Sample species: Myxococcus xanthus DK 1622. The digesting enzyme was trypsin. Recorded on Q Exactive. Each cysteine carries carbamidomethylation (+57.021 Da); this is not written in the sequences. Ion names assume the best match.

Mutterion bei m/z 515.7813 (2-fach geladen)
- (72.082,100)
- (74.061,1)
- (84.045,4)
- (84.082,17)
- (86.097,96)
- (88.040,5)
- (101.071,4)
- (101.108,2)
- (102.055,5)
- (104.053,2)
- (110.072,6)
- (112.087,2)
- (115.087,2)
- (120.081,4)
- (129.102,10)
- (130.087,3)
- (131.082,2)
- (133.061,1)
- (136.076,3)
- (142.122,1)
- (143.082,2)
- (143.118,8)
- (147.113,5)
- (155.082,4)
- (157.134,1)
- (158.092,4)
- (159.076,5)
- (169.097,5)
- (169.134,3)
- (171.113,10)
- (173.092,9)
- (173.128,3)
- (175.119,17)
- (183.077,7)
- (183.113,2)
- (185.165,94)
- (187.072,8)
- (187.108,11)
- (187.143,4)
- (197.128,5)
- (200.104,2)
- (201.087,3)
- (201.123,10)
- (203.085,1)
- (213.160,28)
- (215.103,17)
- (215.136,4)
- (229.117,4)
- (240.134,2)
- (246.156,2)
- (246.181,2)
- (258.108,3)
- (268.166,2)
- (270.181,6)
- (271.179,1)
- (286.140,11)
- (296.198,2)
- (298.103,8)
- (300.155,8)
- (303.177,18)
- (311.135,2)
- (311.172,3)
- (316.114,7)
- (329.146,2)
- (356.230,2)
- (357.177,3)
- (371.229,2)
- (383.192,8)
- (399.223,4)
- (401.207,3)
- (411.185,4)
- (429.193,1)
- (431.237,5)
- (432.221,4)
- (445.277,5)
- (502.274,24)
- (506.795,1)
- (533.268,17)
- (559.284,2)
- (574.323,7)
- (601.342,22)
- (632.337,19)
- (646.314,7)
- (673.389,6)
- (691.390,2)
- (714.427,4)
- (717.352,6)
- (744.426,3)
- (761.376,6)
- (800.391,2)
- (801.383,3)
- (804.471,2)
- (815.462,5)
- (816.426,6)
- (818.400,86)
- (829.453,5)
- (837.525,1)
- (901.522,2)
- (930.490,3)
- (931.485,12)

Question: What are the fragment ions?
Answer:
m/z 175.119: y1 +R
m/z 303.177: y2 +Q
m/z 432.221: y3 +E
m/z 533.268: y4 +T
m/z 632.337: y5 +V
m/z 761.376: y6 +E
m/z 818.400: y7 +G
m/z 931.485: y8 +L
m/z 213.160: b2 +VL
m/z 270.181: b3 +G
m/z 399.223: b4 +E
m/z 158.092: y1-NH3
m/z 800.391: y7-H2O
m/z 185.165: a2
m/z 371.229: a4
m/z 143.118: int. LG-CO
m/z 159.076: int. GE-CO
m/z 171.113: int. LG
m/z 173.128: int. VT-CO
m/z 183.113: int. VT-H2O
m/z 187.072: int. GE
m/z 201.123: int. VT
m/z 229.117: int. EV
m/z 258.108: int. EQ
m/z 300.155: int. LGE
m/z 72.082: Imm-V
m/z 74.061: Imm-T
m/z 84.045: Imm-E-H2O
m/z 86.097: Imm-L/I
m/z 101.071: Imm-Q
m/z 102.055: Imm-E
m/z 112.087: Imm-R-NH3

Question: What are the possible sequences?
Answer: VLGEVTEQR 99%
Likely co-fragmented peptide: VDAAVEAQVK/2 at m/z 515.28, with y1 147.113, b2 215.103, y2 246.181, b3 286.140, b4 357.177, y4 445.277, y5 574.323, y6 673.389, y7 744.426, y8 815.462, y9 930.490